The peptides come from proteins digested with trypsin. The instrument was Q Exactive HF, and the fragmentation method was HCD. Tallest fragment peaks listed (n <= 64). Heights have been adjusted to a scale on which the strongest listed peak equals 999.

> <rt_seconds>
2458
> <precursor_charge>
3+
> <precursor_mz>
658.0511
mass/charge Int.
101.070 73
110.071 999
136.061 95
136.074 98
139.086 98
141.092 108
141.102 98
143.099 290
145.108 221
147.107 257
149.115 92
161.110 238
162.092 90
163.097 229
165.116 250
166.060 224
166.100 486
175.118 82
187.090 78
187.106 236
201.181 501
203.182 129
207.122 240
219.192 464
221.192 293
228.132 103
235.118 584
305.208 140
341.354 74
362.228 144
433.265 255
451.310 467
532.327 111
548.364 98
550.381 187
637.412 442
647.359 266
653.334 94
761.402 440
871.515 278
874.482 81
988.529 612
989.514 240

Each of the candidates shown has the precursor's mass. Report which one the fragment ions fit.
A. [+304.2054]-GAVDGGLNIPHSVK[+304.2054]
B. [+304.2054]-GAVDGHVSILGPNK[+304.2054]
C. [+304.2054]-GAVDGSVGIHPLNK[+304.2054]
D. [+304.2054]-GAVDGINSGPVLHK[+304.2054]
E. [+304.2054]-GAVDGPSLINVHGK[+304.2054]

Answer: A
The number of matched b and y ions is 10 for A, 4 for B, 4 for C, 4 for D and 4 for E.

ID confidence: 0.99
Peak annotations:
y_1+	451.310
y_2+	550.381
y_3+	637.412
y_5+	871.515
b_1+	362.228
b_2+	433.265
b_3+	532.327
b_4+	647.359
b_6+	761.402
b_7+	874.482
b_8+	988.529
internal-GGL	228.132
imm. H	110.071
cleaved tag	305.208